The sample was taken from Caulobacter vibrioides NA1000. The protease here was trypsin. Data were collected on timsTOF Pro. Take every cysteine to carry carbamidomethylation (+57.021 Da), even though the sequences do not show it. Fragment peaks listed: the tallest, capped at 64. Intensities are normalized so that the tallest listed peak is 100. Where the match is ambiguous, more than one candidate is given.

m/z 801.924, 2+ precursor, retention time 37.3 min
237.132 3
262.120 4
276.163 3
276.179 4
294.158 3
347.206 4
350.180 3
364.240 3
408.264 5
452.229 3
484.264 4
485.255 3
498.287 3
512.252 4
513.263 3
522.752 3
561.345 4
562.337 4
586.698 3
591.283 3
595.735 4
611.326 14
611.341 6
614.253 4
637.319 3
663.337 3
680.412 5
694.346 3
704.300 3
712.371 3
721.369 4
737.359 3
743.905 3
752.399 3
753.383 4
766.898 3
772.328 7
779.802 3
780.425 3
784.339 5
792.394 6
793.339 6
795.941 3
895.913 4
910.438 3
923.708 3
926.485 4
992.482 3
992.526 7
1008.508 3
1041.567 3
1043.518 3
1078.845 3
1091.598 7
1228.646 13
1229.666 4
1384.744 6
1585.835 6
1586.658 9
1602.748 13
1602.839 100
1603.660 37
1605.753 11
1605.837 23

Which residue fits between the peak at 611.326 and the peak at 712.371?
The gap is 101.045, which matches threonine (T), residue mass 101.048.

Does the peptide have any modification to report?
No, none.

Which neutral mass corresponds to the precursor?
Computed: 1601.833 Da. Method: (m/z − 1.00728) × 2.

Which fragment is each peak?
484.264 (a5), 512.252 (b5), 561.345 (y5), 611.326 (b6), 663.337 (b13-H2O(2+)), 712.371 (b7), 721.369 (y6), 792.394 (y7), 992.526 (y9), 1091.598 (y10), 1228.646 (y11), 1384.744 (y13), 1602.839 (prec)

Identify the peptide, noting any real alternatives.
AFGVHVTVACPGFIK 99%

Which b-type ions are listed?
b5, b6 and b7.

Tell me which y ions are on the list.
y5, y6, y7, y9, y10, y11 and y13.

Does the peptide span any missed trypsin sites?
No.

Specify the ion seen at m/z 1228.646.
The signal at m/z 1228.646 corresponds to y11, namely the last 11 residues (HVTVACPGFIK), charge 1+.